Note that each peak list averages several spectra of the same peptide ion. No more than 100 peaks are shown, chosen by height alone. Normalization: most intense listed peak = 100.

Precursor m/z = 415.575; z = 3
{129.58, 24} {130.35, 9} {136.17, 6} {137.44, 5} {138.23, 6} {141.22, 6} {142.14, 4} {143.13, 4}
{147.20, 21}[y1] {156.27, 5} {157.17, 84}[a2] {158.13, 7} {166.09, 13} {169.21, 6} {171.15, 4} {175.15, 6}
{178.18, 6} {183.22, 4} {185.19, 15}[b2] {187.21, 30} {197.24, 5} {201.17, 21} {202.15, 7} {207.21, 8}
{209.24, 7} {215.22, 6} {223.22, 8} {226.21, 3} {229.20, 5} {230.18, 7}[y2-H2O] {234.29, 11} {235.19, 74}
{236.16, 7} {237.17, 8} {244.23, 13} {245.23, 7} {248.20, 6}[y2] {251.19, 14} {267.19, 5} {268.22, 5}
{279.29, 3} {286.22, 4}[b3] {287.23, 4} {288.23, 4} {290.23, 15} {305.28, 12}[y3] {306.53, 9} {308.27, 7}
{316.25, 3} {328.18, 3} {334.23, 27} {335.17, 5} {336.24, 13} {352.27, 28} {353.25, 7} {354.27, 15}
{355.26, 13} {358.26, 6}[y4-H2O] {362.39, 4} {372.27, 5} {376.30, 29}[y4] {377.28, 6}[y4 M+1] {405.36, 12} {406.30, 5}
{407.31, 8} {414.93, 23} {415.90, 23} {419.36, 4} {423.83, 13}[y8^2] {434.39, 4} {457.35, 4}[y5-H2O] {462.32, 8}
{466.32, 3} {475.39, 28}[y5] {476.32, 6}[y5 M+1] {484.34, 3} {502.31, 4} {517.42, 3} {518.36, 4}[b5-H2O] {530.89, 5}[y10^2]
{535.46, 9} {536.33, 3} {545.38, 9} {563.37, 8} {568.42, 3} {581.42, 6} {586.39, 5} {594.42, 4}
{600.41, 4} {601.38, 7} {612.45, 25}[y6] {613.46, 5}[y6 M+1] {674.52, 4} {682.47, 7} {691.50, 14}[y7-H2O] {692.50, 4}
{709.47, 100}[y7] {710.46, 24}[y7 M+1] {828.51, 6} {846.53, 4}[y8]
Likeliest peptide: ALTLHPHVAGTK (99%)
Mods: none
Chemical formula: C56H93N17O15
Calculated monoisotopic mass: 1243.7037 Da
Order taken from the database: A1-L2

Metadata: Sample origin: Zea mays. Fragmented using HCD. Expect fragment mass errors of up to 0.5 m/z.